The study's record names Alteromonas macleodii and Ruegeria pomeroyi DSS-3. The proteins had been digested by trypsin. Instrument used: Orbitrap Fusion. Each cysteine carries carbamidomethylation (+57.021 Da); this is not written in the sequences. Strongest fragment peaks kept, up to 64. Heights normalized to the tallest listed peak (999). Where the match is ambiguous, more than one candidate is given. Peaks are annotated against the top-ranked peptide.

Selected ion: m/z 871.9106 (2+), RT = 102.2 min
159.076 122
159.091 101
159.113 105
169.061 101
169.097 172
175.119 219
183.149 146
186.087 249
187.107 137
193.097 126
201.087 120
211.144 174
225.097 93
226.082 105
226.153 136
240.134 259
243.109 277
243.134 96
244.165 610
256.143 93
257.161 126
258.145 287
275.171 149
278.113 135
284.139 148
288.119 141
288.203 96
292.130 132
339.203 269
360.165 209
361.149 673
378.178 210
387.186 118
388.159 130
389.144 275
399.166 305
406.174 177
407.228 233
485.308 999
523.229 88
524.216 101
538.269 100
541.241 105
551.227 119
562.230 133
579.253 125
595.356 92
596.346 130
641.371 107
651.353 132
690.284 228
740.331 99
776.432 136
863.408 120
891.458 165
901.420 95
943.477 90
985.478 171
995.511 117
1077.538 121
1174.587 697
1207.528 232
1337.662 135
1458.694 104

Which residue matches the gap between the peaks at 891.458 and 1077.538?
Peak-to-peak difference 186.080; matches tryptophan (W), residue mass 186.079.

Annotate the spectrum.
{"y4": 485.308, "y9": 1174.587, "int. PWD": 399.166, "y2-17": 258.145, "b3": 243.109, "b4-17": 389.144, "int. QPL": 339.203, "b2": 186.087, "int. PWDYQ": 690.284, "a4": 378.178, "b4": 406.174, "y7": 891.458, "y2": 275.171, "y6": 776.432, "int. GGY": 278.113, "y10": 1337.662, "int. YPWD": 562.230, "y5-17": 596.346, "b4-18": 388.159, "y2-18": 257.161, "y8": 1077.538, "precursor-17^2+": 863.408, "b5-18": 551.227, "b3-17": 226.082, "b2-17": 169.061, "immonium W": 159.091, "b3-18": 225.097}

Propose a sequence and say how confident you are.
QGGYYPWDYQPLQK
Conf.: near certain, 99%
Another precursor seems to contribute: VSAELEGKEVDDEDLNGYLMYPK/3 at m/z 872.08, with b2 187.107, y2 244.165, b4 387.186, y3 407.228, y4 538.269, y5 651.353, b9 943.477, y8 985.478